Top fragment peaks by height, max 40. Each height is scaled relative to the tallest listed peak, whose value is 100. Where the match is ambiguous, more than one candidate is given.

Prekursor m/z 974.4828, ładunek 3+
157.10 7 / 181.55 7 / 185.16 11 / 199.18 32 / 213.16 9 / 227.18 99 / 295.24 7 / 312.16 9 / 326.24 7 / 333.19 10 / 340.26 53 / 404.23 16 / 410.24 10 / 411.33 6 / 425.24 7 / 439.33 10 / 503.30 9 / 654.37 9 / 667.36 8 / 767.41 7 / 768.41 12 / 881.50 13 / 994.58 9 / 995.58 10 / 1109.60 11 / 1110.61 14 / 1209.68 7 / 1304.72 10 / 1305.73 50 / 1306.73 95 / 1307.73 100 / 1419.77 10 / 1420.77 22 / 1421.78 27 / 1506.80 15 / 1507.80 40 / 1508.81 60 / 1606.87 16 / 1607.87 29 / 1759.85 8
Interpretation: SPPYTAFLGNLPYDVTEESIKEFFR with an M+1 precursor
Est. probability: 35%
Competing matches: SPPYTAFLGN[Deamidated]LPYDVTEESIKEFFR - 10%; something unlisted - 55%
Identified fragments (best match):
157.10 7 "a2" / 181.55 7 "unknown" / 185.16 11 "unknown" / 199.18 32 "unknown" / 213.16 9 "unknown" / 227.18 99 "unknown" / 295.24 7 "unknown" / 312.16 9 "unknown" / 326.24 7 "unknown" / 333.19 10 "unknown" / 340.26 53 "unknown" / 404.23 16 "unknown" / 410.24 10 "unknown" / 411.33 6 "unknown" / 425.24 7 "unknown" / 439.33 10 "unknown" / 503.30 9 "unknown" / 654.37 9 "unknown" / 667.36 8 "unknown" / 767.41 7 "unknown" / 768.41 12 "unknown" / 881.50 13 "unknown" / 994.58 9 "unknown" / 995.58 10 "unknown" / 1109.60 11 "unknown" / 1110.61 14 "unknown" / 1209.68 7 "unknown" / 1304.72 10 "unknown" / 1305.73 50 "unknown" / 1306.73 95 "unknown" / 1307.73 100 "unknown" / 1419.77 10 "unknown" / 1420.77 22 "unknown" / 1421.78 27 "unknown" / 1506.80 15 "unknown" / 1507.80 40 "unknown" / 1508.81 60 "unknown" / 1606.87 16 "unknown" / 1607.87 29 "unknown" / 1759.85 8 "y14"

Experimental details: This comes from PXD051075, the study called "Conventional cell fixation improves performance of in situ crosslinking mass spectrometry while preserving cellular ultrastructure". The study's record names Escherichia coli and Homo sapiens. Enzyme: trypsin. Peptides were fragmented with HCD and the spectra were recorded on Orbitrap Eclipse.